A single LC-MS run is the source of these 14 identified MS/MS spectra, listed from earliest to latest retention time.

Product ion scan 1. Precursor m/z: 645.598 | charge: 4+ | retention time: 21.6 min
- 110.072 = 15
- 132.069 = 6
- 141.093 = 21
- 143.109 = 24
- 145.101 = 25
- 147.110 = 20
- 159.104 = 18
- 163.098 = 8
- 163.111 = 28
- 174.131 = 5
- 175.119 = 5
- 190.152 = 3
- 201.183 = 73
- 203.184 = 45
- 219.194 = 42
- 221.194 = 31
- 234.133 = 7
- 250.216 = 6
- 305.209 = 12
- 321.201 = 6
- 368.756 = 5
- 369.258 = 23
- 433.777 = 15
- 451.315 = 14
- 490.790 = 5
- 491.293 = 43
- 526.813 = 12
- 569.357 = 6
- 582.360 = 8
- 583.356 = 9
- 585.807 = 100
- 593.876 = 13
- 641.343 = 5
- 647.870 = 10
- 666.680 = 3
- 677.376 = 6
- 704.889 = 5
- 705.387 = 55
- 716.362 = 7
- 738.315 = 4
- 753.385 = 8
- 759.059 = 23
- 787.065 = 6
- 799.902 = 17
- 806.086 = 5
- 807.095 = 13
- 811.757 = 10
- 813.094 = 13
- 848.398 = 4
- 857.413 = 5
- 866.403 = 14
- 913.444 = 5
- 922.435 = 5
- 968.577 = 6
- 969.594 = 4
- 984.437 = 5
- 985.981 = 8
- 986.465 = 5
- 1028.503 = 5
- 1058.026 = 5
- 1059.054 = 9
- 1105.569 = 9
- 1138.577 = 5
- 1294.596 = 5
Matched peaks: 305.209 = whole tag, 369.258 = b(1)++, 433.777 = b(2)++, 451.315 = y(1), 491.293 = b(3)++, 526.813 = b(4)++, 582.360 = y(2), 583.356 = b(5)++, 585.807 = y(7)++, 641.343 = parent-NH3++++, 647.870 = b(6)++, 666.680 = b(12)+++, 705.387 = b(7)++, 799.902 = y(11)++, 848.398 = y(12)-H2O++, 857.413 = y(12)++, 913.444 = y(5)
Peptide: [iTRAQ8plex]-K[iTRAQ8plex]EDALEDTRDSEMK[iTRAQ8plex]
Match probability: 0.99
Calculated mass: 2578.3677 Da; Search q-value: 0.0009; Observed mass: 2578.363 Da; Order not shown by the fragments: T8-R9, D10-E12

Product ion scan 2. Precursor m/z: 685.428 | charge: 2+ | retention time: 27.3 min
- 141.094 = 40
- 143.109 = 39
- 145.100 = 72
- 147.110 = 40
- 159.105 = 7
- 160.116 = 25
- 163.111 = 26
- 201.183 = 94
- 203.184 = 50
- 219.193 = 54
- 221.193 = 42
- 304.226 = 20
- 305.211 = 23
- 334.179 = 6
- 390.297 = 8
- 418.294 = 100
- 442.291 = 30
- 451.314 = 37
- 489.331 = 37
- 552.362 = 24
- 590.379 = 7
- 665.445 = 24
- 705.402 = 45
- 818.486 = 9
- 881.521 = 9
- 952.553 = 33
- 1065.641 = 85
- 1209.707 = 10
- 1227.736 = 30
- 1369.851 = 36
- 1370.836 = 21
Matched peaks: 305.211 = whole tag, 390.297 = a(1), 418.294 = b(1), 451.314 = y(1), 489.331 = b(2), 552.362 = y(2), 590.379 = b(3), 665.445 = y(3), 705.402 = b(4), 818.486 = b(5), 881.521 = y(5), 952.553 = y(6)
Peptide: [iTRAQ8plex]-LATDLTK[iTRAQ8plex]
Match probability: 0.99
Calculated mass: 1368.8438 Da; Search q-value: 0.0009; Observed mass: 1368.841 Da; Order not shown by the fragments: none

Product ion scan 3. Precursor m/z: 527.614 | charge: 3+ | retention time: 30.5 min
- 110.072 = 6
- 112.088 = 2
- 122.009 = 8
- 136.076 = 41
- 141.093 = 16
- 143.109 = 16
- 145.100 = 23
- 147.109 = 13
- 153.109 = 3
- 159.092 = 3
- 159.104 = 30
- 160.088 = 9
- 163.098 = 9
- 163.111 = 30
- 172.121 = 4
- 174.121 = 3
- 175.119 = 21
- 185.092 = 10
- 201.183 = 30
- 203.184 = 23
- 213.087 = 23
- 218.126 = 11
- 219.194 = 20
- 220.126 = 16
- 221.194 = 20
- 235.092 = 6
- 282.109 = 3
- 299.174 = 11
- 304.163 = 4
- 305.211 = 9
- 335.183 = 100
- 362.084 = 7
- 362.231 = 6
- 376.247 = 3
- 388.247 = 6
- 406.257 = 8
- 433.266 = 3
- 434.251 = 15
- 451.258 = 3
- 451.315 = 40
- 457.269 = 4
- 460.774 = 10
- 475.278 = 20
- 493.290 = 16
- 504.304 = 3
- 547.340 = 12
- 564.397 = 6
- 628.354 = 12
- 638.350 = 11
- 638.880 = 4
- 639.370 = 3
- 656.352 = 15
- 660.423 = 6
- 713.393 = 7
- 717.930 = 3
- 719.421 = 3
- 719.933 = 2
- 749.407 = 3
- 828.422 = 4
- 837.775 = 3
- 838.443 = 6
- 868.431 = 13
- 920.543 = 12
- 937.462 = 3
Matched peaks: 136.076 = imm. Y, 305.211 = whole tag, 362.084 = int(PDC[+45.9877]), 406.257 = b(1), 451.315 = y(1), 475.278 = b(2)-H2O, 493.290 = b(2), 564.397 = y(2), 628.354 = a(3), 656.352 = b(3), 713.393 = y(3), 828.422 = y(4), 868.431 = b(5)
Peptide: [+304.2054]-TSYPDC[+45.9877]IK[+304.2054]
Match probability: 0.90
Observed mass: 1579.820 Da

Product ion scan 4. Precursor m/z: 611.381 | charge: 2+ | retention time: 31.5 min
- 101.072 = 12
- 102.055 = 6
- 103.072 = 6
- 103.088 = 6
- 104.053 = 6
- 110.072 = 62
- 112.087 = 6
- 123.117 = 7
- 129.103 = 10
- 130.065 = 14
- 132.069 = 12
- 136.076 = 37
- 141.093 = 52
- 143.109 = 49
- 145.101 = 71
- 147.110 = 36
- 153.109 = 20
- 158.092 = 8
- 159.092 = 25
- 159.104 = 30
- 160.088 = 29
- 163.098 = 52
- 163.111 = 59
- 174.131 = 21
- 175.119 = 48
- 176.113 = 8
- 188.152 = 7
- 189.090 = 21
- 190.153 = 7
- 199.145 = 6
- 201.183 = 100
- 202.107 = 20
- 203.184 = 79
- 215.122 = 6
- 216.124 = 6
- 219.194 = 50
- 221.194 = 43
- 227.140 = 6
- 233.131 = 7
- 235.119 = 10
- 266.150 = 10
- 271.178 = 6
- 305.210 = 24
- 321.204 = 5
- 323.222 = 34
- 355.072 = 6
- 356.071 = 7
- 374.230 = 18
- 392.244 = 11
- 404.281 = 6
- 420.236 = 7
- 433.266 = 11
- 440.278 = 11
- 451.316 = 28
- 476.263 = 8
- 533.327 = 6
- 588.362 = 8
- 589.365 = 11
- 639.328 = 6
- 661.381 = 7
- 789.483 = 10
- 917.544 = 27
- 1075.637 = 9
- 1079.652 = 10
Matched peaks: 101.072 = imm. Q, 112.087 = imm. R-NH3, 158.092 = y(1)-NH3, 175.119 = y(1), 271.178 = y(2)-NH3, 305.210 = whole tag, 433.266 = b(1), 589.365 = y(5), 789.483 = y(7)
Peptide: [iTRAQ8plex]-QTVTSLLR
Match probability: 0.90
Calculated mass: 1220.7395 Da; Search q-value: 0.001; Observed mass: 1220.747 Da; Order not shown by the fragments: T2-V3, T4-L7

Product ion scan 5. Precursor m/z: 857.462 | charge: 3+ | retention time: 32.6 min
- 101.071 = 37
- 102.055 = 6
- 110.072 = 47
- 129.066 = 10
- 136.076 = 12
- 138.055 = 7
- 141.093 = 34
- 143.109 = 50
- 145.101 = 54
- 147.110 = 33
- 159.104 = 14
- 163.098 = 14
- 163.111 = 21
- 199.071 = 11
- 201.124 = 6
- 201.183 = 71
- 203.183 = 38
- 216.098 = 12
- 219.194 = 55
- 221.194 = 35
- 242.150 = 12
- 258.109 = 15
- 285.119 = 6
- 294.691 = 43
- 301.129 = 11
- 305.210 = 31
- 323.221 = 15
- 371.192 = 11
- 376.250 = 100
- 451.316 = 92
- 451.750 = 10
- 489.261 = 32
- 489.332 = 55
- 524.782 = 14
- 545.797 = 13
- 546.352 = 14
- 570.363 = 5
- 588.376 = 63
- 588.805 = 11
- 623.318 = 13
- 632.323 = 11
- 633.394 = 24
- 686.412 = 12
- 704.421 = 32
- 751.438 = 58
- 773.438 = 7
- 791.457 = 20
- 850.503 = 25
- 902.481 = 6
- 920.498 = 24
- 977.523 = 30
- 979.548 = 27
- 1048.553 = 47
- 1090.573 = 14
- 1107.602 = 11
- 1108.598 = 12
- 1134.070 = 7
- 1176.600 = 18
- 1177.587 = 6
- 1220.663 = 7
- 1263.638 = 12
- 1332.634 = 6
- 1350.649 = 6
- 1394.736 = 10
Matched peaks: 101.071 = imm. Q, 102.055 = imm. E, 110.072 = imm. H, 129.066 = int(GA), 136.076 = imm. Y, 201.124 = int(SL), 216.098 = int(QS), 242.150 = int(LQ), 258.109 = int(QE), 294.691 = y(2)++, 301.129 = int(YH), 305.210 = whole tag, 371.192 = int(LQE), 376.250 = b(1), 451.316 = y(1), 489.332 = b(2), 545.797 = y(6)-NH3++, 546.352 = b(3), 570.363 = y(2)-H2O, 588.376 = y(2), 633.394 = b(4), 686.412 = b(5)-H2O, 704.421 = b(5), 751.438 = y(3), 773.438 = b(6)-H2O, 791.457 = b(6), 850.503 = y(4), 902.481 = b(7)-H2O, 920.498 = b(7), 977.523 = b(8), 979.548 = y(5), 1048.553 = b(9), 1090.573 = y(6)-NH3, 1107.602 = y(6), 1108.598 = y(6) isotope, 1176.600 = b(10), 1263.638 = b(11), 1394.736 = y(9)
Peptide: [iTRAQ8plex]-AIGSASEGAQSSLQEVYHK[iTRAQ8plex]
Match probability: 0.99
Calculated mass: 2569.3598 Da; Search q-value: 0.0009; Observed mass: 2569.364 Da; Order not shown by the fragments: S12-L13

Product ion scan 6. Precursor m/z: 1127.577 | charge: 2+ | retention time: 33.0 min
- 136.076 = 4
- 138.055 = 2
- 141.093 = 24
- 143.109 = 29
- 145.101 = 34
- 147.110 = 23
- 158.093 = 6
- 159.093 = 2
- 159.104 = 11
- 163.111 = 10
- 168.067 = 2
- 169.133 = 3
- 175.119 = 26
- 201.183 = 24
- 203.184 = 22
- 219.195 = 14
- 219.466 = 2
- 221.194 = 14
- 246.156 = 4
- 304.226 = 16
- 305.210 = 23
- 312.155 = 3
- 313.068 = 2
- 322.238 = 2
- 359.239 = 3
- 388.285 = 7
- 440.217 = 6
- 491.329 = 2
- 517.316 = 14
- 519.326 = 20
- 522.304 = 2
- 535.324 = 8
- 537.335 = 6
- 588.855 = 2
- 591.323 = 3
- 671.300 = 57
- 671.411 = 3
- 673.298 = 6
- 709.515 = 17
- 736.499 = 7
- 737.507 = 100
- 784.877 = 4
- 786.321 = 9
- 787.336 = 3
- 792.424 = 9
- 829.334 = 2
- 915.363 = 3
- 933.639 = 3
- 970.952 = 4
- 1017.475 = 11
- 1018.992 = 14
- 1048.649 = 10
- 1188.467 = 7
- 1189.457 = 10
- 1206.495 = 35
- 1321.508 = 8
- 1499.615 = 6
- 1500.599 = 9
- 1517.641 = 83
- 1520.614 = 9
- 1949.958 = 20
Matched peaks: 136.076 = imm. Y, 158.093 = y(1)-NH3, 175.119 = y(1), 246.156 = y(2), 305.210 = whole tag, 312.155 = int(PVD), 313.068 = int(C[+45.9877]Y), 359.239 = y(3), 522.304 = y(4), 671.300 = y(5), 709.515 = a(1), 737.507 = b(1), 786.321 = y(6), 792.424 = b(8)++, 915.363 = y(7), 933.639 = b(3), 1048.649 = b(4), 1188.467 = y(9)-H2O, 1189.457 = y(9)-NH3, 1206.495 = y(9), 1321.508 = y(10), 1499.615 = y(12)-H2O, 1500.599 = y(12)-NH3, 1517.641 = y(12)
Peptide: [+304.2054]-K[+304.2054]PVDQYEDC[+45.9877]YLAR
Match probability: 0.90
Observed mass: 2253.139 Da

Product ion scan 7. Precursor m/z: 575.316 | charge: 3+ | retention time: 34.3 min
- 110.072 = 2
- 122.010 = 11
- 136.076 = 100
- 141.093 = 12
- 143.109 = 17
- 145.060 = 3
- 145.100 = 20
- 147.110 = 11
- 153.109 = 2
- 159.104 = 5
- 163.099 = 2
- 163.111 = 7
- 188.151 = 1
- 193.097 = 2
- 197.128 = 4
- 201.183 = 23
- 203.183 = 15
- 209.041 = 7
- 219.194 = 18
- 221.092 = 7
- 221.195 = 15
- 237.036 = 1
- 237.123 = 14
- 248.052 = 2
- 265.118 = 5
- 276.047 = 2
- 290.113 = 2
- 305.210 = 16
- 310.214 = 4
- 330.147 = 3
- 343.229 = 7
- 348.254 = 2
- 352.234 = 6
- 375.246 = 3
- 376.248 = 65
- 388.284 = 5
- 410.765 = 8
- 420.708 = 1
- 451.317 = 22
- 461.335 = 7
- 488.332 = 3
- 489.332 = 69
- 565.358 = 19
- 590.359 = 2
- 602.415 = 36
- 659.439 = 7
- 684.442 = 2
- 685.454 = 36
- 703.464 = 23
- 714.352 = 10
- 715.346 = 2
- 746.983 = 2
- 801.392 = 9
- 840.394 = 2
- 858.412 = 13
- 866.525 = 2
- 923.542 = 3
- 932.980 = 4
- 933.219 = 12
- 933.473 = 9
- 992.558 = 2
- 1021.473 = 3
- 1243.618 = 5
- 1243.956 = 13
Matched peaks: 136.076 = imm. Y, 145.060 = int(GS), 193.097 = int(YG-CO), 209.041 = int(SC[+45.9877]-CO), 221.092 = int(YG), 237.036 = int(SC[+45.9877]), 237.123 = int(TY-CO), 265.118 = int(TY), 305.210 = whole tag, 348.254 = a(1), 376.248 = b(1), 420.708 = y(5)-H2O++, 451.317 = y(1), 461.335 = a(2), 489.332 = b(2), 565.358 = y(2), 602.415 = b(3), 685.454 = b(4)-H2O, 703.464 = b(4), 714.352 = y(3), 801.392 = y(4), 840.394 = y(5)-H2O, 858.412 = y(5), 866.525 = b(5), 923.542 = b(6), 992.558 = b(7)-H2O, 1021.473 = y(6)
Peptide: [+304.2054]-ALLTYGSC[+45.9877]NK[+304.2054]
Match probability: 0.90
Observed mass: 1722.926 Da

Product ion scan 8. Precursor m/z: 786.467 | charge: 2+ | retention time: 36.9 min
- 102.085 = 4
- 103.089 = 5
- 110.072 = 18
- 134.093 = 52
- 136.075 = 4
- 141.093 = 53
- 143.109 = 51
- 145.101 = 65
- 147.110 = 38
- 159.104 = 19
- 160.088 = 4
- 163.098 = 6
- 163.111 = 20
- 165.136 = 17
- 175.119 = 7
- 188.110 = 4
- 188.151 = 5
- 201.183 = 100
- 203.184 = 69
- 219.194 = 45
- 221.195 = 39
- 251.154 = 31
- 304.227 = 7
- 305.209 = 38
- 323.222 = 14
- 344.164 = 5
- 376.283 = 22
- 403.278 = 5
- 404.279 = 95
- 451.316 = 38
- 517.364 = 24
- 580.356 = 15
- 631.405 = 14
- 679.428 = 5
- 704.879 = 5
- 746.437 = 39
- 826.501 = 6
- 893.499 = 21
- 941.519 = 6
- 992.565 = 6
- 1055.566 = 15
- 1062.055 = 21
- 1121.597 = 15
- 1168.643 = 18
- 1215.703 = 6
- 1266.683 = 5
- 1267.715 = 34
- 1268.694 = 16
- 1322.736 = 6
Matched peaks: 305.209 = whole tag, 376.283 = a(1), 404.279 = b(1), 451.316 = y(1), 517.364 = b(2), 580.356 = y(2), 631.405 = b(3), 679.428 = y(3), 746.437 = b(4), 826.501 = y(4), 893.499 = b(5), 941.519 = y(5), 992.565 = b(6), 1055.566 = y(6), 1121.597 = b(7), 1168.643 = y(7)
Peptide: [iTRAQ8plex]-VINDFVEK[iTRAQ8plex]
Match probability: 0.99
Calculated mass: 1570.9180 Da; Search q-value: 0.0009; Observed mass: 1570.919 Da; Order not shown by the fragments: none

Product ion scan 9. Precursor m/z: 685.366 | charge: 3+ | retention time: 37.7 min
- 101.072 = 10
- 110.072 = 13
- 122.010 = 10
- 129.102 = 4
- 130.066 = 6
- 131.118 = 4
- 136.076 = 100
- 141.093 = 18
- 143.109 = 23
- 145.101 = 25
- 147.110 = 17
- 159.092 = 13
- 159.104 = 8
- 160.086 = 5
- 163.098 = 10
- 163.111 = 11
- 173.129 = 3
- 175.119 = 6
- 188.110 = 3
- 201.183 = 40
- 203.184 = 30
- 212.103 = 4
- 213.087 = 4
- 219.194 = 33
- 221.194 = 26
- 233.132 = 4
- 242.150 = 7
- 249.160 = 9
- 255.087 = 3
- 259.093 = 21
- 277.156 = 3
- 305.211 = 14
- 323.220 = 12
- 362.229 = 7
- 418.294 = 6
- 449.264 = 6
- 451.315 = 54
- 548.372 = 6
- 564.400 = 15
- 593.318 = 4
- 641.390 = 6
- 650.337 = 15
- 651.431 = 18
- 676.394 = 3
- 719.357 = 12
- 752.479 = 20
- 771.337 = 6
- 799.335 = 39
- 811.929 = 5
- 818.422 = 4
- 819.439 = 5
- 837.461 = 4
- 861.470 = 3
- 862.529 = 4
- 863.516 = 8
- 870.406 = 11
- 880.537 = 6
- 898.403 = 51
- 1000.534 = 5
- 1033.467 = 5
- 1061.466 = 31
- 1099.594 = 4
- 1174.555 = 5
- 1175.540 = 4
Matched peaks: 101.072 = imm. Q, 136.076 = imm. Y, 242.150 = int(LQ), 249.160 = int(YL-CO), 277.156 = int(YL), 305.211 = whole tag, 362.229 = b(1), 449.264 = b(2), 451.315 = y(1), 564.400 = y(2), 593.318 = b(4), 650.337 = b(5), 651.431 = y(3), 752.479 = y(4), 771.337 = a(6), 799.335 = b(6), 862.529 = y(5)-H2O, 863.516 = y(5)-NH3, 870.406 = a(7), 880.537 = y(5), 898.403 = b(7), 1033.467 = a(8), 1061.466 = b(8), 1174.555 = b(9)
Peptide: [+304.2054]-GSGSGC[+45.9877]VYLQTSLK[+304.2054]
Match probability: 0.90
Observed mass: 2053.076 Da

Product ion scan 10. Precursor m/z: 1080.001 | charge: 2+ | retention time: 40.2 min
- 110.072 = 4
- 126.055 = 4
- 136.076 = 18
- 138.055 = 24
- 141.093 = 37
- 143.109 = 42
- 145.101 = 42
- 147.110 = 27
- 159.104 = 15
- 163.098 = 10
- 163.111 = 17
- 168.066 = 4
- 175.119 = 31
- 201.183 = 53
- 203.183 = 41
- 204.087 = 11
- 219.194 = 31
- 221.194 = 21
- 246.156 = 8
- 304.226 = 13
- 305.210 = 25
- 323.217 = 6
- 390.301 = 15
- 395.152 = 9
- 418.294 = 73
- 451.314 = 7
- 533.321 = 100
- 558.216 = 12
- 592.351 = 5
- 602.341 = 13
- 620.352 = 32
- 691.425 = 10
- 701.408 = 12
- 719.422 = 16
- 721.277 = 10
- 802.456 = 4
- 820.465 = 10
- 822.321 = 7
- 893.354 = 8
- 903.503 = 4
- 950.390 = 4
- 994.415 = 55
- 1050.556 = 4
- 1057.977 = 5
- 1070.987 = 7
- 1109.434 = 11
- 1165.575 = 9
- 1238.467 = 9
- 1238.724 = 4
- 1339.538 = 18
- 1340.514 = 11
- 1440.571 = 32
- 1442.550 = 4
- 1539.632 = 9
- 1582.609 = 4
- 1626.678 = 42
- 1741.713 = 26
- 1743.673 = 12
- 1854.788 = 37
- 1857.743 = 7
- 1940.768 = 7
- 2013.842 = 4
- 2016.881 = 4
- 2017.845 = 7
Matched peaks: 136.076 = imm. Y, 175.119 = y(1), 246.156 = y(2), 305.210 = whole tag, 390.301 = a(1), 395.152 = y(3), 418.294 = b(1), 533.321 = b(2), 558.216 = y(4), 592.351 = a(3), 602.341 = b(3)-H2O, 620.352 = b(3), 691.425 = a(4), 701.408 = b(4)-H2O, 719.422 = b(4), 721.277 = y(5), 802.456 = b(5)-H2O, 820.465 = b(5), 822.321 = y(6), 893.354 = y(7), 903.503 = b(6)-H2O, 994.415 = y(8), 1050.556 = b(7), 1070.987 = parent-H2O++, 1109.434 = y(9), 1165.575 = b(8), 1238.467 = y(10), 1339.538 = y(11), 1440.571 = y(12), 1539.632 = y(13), 1626.678 = y(14), 1741.713 = y(15)
Peptide: [+304.2054]-LDSVTTEDTATYYC[+45.9877]AR
Match probability: 0.90
Observed mass: 2157.987 Da

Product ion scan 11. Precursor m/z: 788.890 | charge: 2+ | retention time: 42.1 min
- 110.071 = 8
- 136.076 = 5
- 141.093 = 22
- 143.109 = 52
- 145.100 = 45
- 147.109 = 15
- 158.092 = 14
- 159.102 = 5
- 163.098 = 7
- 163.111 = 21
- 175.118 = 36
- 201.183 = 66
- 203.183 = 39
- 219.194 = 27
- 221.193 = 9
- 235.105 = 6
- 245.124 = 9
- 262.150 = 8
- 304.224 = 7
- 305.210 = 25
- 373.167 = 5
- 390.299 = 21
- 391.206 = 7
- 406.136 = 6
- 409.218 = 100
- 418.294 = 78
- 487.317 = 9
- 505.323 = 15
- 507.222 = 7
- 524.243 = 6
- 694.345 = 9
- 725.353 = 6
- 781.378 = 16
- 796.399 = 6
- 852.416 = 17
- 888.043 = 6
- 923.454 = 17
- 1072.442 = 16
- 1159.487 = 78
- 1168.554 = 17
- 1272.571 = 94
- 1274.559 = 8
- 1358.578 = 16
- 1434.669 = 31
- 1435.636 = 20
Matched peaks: 158.092 = y(1)-NH3, 175.118 = y(1), 235.105 = int(FS), 245.124 = y(2)-NH3, 262.150 = y(2), 305.210 = whole tag, 373.167 = int(SGID), 390.299 = a(1), 391.206 = y(3)-H2O, 409.218 = y(3), 418.294 = b(1), 487.317 = b(2)-H2O, 505.323 = b(2), 507.222 = y(4)-NH3, 524.243 = y(4), 694.345 = y(6), 725.353 = b(4), 781.378 = y(7), 796.399 = b(5), 852.416 = y(8), 923.454 = y(9), 1072.442 = y(10), 1159.487 = y(11), 1168.554 = b(9)
Peptide: [+304.2054]-LSC[+45.9877]AASGIDFSR
Match probability: 0.90
Observed mass: 1575.765 Da

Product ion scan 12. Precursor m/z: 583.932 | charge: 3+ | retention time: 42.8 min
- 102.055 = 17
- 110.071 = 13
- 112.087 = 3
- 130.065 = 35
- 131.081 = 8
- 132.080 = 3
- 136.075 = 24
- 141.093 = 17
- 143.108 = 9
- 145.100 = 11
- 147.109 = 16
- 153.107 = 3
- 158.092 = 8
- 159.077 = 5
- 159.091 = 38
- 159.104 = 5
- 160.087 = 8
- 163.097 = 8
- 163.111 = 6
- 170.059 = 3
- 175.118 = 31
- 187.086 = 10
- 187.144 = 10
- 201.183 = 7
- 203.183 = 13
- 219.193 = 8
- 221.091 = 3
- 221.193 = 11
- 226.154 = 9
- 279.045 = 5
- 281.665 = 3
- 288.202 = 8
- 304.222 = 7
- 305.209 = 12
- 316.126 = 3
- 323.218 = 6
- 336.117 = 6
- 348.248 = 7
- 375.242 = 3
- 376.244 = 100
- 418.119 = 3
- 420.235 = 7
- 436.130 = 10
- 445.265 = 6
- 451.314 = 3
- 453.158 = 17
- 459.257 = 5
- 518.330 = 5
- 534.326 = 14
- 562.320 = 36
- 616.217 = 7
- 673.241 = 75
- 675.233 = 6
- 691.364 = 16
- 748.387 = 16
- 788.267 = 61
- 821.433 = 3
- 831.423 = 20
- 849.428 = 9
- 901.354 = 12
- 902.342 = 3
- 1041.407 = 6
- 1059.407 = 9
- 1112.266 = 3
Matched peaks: 102.055 = imm. E, 112.087 = imm. R-NH3, 131.081 = int(GT-CO), 136.075 = imm. Y, 158.092 = y(1)-NH3, 159.077 = int(GT), 159.091 = imm. W, 175.118 = y(1), 221.091 = int(GY), 279.045 = int(C[+45.9877]E), 305.209 = whole tag, 316.126 = int(WE), 336.117 = int(DGY), 348.248 = a(1), 376.244 = b(1), 436.130 = y(3)-NH3, 453.158 = y(3), 534.326 = a(2), 562.320 = b(2), 616.217 = y(4), 673.241 = y(5), 691.364 = b(3), 748.387 = b(4), 788.267 = y(6), 831.423 = b(5)-H2O, 849.428 = b(5), 901.354 = y(7), 1041.407 = y(9)-H2O, 1059.407 = y(9)
Peptide: [+304.2054]-AWEGTLDGYC[+45.9877]ER
Match probability: 0.90
Observed mass: 1748.774 Da

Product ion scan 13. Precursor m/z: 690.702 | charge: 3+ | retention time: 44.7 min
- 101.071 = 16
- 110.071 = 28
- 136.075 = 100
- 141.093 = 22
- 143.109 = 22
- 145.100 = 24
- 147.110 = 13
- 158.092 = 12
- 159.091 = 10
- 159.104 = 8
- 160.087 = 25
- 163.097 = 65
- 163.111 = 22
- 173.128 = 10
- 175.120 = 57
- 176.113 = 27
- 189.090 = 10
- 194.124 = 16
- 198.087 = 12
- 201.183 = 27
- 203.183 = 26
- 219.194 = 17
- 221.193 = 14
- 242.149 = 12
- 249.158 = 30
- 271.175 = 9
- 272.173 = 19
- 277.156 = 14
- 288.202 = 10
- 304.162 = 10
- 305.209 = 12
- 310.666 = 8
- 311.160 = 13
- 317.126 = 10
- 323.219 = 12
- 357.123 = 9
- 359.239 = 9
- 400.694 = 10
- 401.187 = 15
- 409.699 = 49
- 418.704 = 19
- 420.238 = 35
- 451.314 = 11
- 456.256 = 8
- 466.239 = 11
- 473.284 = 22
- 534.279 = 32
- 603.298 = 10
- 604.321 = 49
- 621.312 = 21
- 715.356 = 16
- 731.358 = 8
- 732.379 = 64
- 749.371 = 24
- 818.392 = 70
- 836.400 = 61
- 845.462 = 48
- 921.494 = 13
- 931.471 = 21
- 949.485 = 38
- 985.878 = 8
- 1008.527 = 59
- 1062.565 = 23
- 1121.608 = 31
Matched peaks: 101.071 = imm. Q, 136.075 = imm. Y, 158.092 = y(1)-NH3, 175.120 = y(1), 242.149 = int(LQ), 249.158 = int(LY-CO), 271.175 = y(2)-NH3, 277.156 = int(LY), 288.202 = y(2), 305.209 = whole tag, 317.126 = int(MNA), 359.239 = y(3), 420.238 = b(1), 456.256 = y(4)-NH3, 473.284 = y(4), 534.279 = b(2), 603.298 = b(3)-H2O, 604.321 = y(5), 621.312 = b(3), 715.356 = y(6)-NH3, 731.358 = b(4)-H2O, 732.379 = y(6), 749.371 = b(4), 818.392 = b(5)-H2O, 836.400 = b(5), 845.462 = y(7), 921.494 = a(6), 931.471 = b(6)-H2O, 949.485 = b(6), 1008.527 = y(8), 1062.565 = b(7), 1121.608 = y(9)
Peptide: [iTRAQ8plex]-DNSQSILYLQMNALR
Match probability: 0.99
Calculated mass: 2069.0882 Da; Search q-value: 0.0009; Observed mass: 2069.084 Da; Order not shown by the fragments: none

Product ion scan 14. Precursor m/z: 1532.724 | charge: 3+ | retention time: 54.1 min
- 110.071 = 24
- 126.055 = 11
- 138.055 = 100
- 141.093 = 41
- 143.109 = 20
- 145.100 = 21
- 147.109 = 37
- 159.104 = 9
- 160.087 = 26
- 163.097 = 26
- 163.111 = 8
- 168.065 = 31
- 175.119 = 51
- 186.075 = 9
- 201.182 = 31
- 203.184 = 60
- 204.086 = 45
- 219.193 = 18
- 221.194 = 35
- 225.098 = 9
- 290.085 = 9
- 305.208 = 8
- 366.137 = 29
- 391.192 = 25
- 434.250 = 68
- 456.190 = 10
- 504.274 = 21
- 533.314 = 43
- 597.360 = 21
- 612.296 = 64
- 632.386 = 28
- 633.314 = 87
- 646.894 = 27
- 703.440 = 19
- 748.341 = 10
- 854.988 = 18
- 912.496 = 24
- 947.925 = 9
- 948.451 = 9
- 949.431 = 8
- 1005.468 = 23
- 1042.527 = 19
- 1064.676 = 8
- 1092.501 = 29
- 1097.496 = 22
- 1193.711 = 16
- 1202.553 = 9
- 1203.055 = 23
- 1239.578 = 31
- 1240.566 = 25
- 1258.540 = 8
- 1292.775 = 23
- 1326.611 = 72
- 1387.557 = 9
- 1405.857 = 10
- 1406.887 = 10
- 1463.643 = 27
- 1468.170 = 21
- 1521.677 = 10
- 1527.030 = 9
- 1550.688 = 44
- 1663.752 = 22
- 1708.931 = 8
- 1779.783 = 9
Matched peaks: 110.071 = imm. H, 175.119 = y(1), 225.098 = int(SH), 305.208 = whole tag, 391.192 = y(3), 434.250 = b(1), 504.274 = y(4), 533.314 = b(2), 597.360 = b(5)++, 632.386 = b(3), 633.314 = y(5), 646.894 = b(6)++, 703.440 = b(7)++, 748.341 = y(6), 854.988 = b(10)++, 912.496 = b(11)++, 948.451 = y(8), 1005.468 = y(9), 1064.676 = b(4), 1092.501 = y(10), 1193.711 = b(5), 1202.553 = b(17)++, 1203.055 = b(17)++ isotope, 1239.578 = y(11), 1292.775 = b(6), 1326.611 = y(12), 1405.857 = b(7), 1463.643 = y(13), 1527.030 = parent-NH3+++, 1550.688 = y(14), 1663.752 = y(15)
Peptide: [+304.2054]-EVVK[+304.2054]EVITSDDGSDC[+45.9877]GDATELDISHSFSGSLDELSER
Match probability: 0.90
Observed mass: 4595.150 Da

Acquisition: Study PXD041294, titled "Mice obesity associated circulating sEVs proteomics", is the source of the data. The study asks how obesity changes the protein cargo of circulating small extracellular vesicles (sEVs) and how this affects breast cancer. Plasma sEVs from C57BL/6 mice fed a high fat diet or a matched control diet (4 female and 4 male each) were profiled by iTRAQ 8-plex quantitative proteomics, with all groups pooled into one labelled mixture. Sample details: organism: Mus musculus; strain: C57BL/6; material: circulating small extracellular vesicles from blood; extract: ultracentrifugation-purified small extracellular vesicles, tryptic peptides; diet: control diet and high fat diet samples mixed (iTRAQ). Protease: trypsin. Instrument used: Q Exactive.